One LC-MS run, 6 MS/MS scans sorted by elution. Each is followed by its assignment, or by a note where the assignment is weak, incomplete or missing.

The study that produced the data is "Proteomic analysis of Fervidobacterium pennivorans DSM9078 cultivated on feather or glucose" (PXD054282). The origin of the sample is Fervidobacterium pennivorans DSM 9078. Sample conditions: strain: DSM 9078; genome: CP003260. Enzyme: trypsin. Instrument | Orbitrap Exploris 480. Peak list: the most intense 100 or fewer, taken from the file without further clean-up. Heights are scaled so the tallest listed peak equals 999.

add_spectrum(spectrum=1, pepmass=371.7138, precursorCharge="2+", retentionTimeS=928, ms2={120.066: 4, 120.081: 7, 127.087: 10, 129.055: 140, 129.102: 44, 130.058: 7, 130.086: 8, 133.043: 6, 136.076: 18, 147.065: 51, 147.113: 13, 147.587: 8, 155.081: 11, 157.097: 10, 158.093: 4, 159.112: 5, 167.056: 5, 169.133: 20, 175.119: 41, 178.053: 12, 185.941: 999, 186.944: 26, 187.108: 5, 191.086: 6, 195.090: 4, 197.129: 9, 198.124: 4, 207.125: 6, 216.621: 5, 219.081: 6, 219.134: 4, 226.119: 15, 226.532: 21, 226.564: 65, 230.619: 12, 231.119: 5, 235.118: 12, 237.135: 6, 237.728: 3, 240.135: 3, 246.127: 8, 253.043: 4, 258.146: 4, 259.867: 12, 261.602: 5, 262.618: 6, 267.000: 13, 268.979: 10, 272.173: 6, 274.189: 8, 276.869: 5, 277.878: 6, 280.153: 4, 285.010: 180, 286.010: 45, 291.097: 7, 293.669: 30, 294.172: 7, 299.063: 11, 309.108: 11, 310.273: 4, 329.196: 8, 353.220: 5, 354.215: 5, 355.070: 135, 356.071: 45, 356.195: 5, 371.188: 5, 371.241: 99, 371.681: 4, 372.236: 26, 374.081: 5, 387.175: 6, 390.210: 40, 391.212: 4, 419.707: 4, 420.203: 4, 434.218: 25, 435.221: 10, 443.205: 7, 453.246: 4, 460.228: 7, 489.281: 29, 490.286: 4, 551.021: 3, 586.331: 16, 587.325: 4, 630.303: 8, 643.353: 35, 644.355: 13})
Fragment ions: 175.119 (y1+ +R) | 390.210 (y3+ +TN) | 489.281 (y4+ +V) | 586.331 (y5+ +P) | 293.669 (y5++) | 643.353 (y6+ +G) | 157.097 (b2+ +VG) | 353.220 (b4+ +PV) | 158.093 (y1-NH3+) | 129.102 (a2+) | 294.172 (y5++ isotope) | 391.212 (y3+ isotope) | 490.286 (y4+ isotope) | 644.355 (y6+ isotope)
Sequences that fit:
1. VGPVTNR, strong

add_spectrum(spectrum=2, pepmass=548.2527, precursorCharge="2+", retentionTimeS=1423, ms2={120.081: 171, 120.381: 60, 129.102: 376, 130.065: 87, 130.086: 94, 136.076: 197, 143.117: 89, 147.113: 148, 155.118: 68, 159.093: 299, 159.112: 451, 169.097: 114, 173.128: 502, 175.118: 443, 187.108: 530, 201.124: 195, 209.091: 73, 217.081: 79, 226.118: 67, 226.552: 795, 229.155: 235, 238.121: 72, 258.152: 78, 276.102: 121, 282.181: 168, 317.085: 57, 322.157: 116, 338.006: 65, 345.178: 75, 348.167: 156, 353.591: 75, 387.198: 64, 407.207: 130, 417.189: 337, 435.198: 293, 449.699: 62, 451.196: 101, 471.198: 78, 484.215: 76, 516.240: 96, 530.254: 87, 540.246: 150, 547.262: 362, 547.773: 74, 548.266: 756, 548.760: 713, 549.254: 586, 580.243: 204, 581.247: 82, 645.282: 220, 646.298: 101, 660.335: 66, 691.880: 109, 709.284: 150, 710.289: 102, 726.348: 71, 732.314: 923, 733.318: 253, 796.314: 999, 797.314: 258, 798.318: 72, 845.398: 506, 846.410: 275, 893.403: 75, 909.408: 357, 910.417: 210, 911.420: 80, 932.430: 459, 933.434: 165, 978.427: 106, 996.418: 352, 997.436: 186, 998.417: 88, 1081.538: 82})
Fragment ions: 175.118 (y1+ +R) | 322.157 (y2+ +M(ox)) | 451.196 (y3+ +E) | 580.243 (y4+ +E) | 709.284 (y5+ +E) | 796.314 (y6+ +S) | 909.408 (y7+ +L) | 996.418 (y8+ +S) | 187.108 (b2+ +VS) | 387.198 (y3-CH4SO+) | 516.240 (y4-CH4SO+) | 645.282 (y5-CH4SO+) | 732.314 (y6-CH4SO+) | 845.398 (y7-CH4SO+) | 932.430 (y8-CH4SO+) | 978.427 (y8-H2O+) | 169.097 (b2-H2O+) | 282.181 (b3-H2O+) | 159.112 (a2+) | 581.247 (y4+ isotope) | 710.289 (y5+ isotope) | 733.318 (y6-CH4SO+ isotope) | 797.314 (y6+ isotope) | 798.318 (y6+ 2nd isotope) | 910.417 (y7+ isotope) | 911.420 (y7+ 2nd isotope) | 933.434 (y8-CH4SO+ isotope)
Sequences that fit:
1. VSLSEEEM(ox)R, very strong

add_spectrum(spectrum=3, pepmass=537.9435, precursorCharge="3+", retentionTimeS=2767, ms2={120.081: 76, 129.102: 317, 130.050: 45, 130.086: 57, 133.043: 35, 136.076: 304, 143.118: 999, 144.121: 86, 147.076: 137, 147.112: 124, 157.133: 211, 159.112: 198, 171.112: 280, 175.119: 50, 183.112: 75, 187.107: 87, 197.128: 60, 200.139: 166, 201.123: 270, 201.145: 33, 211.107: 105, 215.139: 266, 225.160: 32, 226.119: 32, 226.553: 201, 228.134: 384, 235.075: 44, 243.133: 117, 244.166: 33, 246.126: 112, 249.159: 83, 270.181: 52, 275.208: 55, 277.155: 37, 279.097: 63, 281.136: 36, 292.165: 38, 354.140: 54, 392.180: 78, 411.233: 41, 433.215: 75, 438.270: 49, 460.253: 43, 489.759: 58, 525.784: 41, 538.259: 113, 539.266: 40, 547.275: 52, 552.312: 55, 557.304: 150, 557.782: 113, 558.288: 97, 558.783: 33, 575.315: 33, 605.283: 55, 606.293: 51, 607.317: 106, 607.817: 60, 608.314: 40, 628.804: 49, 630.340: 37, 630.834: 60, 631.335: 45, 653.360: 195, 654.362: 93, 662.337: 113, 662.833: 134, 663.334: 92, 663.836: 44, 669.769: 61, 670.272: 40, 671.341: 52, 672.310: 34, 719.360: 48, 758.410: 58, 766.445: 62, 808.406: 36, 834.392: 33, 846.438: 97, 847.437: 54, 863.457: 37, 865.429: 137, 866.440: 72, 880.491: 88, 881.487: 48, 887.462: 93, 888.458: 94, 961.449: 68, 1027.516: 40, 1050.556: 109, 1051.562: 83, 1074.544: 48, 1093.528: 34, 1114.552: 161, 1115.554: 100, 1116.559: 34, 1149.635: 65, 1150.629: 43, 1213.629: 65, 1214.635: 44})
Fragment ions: 147.076 (y1+ +Q) | 460.253 (y4+ +QGK) | 557.304 (y5+ +P) | 808.406 (y8+ +GGH) | 865.429 (y9+ +G) | 433.215 (y9++) | 489.759 (y10++ +I) | 1093.528 (y11+ +D) | 547.275 (y11++) | 628.804 (y12++ +Y) | 243.133 (b2+ +EL) | 130.050 (y1-NH3+) | 215.139 (a2+) | 136.076 (immonium Y)
Sequences that fit:
1. ELLYDIGGGHPQGKQ, very strong

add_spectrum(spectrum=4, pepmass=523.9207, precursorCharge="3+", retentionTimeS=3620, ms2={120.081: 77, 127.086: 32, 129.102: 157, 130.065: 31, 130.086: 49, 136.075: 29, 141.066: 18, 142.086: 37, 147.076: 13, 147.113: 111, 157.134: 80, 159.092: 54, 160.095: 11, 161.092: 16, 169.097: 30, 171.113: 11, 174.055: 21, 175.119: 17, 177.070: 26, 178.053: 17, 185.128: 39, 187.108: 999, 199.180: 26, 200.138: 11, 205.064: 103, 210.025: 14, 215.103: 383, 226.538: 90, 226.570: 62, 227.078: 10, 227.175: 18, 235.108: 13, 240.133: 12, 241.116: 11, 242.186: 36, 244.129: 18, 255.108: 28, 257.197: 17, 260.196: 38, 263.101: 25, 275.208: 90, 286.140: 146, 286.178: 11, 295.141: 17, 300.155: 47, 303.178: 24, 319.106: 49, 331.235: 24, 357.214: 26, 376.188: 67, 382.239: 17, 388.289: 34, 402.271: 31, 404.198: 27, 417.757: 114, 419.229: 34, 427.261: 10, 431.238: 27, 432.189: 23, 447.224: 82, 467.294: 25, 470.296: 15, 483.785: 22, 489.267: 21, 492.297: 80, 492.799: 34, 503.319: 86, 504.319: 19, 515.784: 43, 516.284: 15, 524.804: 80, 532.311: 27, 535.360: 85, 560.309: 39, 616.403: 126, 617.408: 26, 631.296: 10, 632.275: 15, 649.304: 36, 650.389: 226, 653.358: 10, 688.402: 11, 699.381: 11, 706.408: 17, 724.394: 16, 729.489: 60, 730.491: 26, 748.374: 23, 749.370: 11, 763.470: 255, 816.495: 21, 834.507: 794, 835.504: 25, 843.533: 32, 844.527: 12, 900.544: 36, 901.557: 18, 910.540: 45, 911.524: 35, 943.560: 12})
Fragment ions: 175.119 (y1+ +R) | 303.178 (y3+ +GA) | 431.238 (y4+ +Q) | 649.304 (y5+ +W(diox)) | 748.374 (y6+ +V) | 632.275 (y5-NH3+) | 240.133 (b2-H2O+) | 241.116 (b2-NH3+) | 120.081 (immonium F) | 159.092 (immonium W) | 160.095 (immonium W isotope)
Sequences that fit:
1. EKNM(ox)VGFVW(diox)QGAR, very weak

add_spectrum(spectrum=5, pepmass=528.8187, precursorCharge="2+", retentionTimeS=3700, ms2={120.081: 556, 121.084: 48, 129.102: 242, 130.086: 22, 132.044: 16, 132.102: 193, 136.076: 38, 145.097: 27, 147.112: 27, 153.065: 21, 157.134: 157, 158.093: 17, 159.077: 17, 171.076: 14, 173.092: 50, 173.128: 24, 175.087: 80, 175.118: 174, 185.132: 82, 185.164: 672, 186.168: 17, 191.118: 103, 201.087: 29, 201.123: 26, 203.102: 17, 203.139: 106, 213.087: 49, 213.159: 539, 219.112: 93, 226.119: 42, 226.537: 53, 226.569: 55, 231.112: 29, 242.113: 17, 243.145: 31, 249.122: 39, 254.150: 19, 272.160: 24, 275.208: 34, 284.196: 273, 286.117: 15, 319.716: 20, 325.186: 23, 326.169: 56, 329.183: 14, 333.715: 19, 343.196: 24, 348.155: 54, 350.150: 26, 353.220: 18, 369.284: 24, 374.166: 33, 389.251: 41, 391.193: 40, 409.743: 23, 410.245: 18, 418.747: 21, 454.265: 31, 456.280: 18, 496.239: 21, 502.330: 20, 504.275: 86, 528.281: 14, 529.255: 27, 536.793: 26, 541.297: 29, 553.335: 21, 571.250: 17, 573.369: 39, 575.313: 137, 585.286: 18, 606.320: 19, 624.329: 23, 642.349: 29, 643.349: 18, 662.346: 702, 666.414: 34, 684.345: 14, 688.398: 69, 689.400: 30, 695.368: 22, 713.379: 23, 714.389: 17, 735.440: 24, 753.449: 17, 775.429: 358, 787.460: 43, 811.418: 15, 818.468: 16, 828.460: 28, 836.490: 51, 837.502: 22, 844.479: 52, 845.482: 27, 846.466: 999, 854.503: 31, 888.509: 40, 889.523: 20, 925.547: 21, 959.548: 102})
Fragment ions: 132.102 (y1+ +L) | 203.139 (y2+ +A) | 844.479 (y8+) | 213.159 (b2+ +LV) | 553.335 (b5+ +KPD) | 666.414 (b6+ +L) | 333.715 (b6++) | 753.449 (b7+ +S) | 854.503 (b8+ +T) | 925.547 (b9+ +A) | 735.440 (b7-H2O+) | 836.490 (b8-H2O+) | 418.747 (b8-H2O++) | 454.265 (b9-H2O++) | 185.164 (a2+) | 326.169 (int PDL) | 585.286 (int PDLSTA) | 186.168 (a2+ isotope) | 845.482 (y8+ isotope)
Sequences that fit:
1. LVKPDLSTAL, very strong

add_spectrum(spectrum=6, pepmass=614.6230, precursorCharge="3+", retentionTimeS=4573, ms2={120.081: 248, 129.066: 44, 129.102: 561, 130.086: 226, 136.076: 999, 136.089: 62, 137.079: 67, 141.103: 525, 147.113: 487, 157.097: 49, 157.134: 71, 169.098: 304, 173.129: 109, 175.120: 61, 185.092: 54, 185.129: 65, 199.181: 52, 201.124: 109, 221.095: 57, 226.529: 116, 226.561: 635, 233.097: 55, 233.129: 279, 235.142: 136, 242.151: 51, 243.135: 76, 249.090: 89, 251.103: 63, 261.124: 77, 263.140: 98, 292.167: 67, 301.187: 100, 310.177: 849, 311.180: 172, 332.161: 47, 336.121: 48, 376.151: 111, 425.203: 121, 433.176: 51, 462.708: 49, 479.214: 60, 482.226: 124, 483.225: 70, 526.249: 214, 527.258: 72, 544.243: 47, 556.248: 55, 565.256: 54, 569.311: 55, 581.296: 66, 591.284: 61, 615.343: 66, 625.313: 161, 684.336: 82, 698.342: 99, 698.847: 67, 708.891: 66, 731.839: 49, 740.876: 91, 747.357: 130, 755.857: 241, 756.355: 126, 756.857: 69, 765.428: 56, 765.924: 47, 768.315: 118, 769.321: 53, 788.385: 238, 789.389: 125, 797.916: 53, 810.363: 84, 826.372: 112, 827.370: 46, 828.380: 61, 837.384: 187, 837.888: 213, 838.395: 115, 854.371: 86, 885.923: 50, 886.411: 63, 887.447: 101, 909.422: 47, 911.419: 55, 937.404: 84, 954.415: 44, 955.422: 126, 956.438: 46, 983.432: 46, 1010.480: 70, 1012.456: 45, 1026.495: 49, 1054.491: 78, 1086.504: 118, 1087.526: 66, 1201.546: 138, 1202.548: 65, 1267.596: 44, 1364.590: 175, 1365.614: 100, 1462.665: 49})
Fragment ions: none
Sequences that fit: no confident match